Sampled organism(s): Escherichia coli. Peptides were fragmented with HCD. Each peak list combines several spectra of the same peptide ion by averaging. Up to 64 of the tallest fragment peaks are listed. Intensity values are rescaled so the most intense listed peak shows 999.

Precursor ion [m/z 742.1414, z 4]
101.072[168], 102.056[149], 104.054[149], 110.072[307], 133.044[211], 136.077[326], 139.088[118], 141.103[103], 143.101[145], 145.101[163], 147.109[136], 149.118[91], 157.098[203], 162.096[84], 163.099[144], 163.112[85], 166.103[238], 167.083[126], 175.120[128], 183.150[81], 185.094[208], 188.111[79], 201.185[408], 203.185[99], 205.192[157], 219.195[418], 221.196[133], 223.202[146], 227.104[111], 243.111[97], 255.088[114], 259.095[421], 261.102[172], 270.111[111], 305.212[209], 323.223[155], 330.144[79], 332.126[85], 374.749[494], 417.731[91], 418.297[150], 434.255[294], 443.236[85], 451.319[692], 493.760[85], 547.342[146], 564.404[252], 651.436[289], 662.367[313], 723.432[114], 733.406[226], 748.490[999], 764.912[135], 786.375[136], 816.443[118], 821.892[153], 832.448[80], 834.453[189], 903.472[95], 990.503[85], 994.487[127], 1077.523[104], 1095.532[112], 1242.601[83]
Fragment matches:
- 451.319: y1 +K(+304.21)
- 564.404: y2 +L
- 651.436: y3 +S
- 748.490: y4 +P
- 374.749: y4(2+)
- 434.255: b1 +(+304.21)-E
- 547.342: b2 +I
- 662.367: b3 +D
- 733.406: b4 +A
- 834.453: b5 +T
- 994.487: b6 +C(+57.02)
- 1095.532: b7 +T
- 1242.601: b8 +F
- 816.443: b5-H2O
- 1077.523: b7-H2O
- 330.144: int SNQ
- 101.072: immonium Q
- 102.056: immonium E
- 133.044: immonium C(cam)
- 305.212: intact tag
Putative peptide: (+304.21)-EIDATC(+57.02)TFSNQAFDSLIPSLK(+304.21) (almost certain, 99%)
Calculated mass: 2964.5364 Da
Intensity explained: 44%
Bond coverage: 12 of 20
From protein: Putative ABC transporter arginine-binding protein 2 (artI, P30859)
Protein positions: 57-77
Taxon: Escherichia coli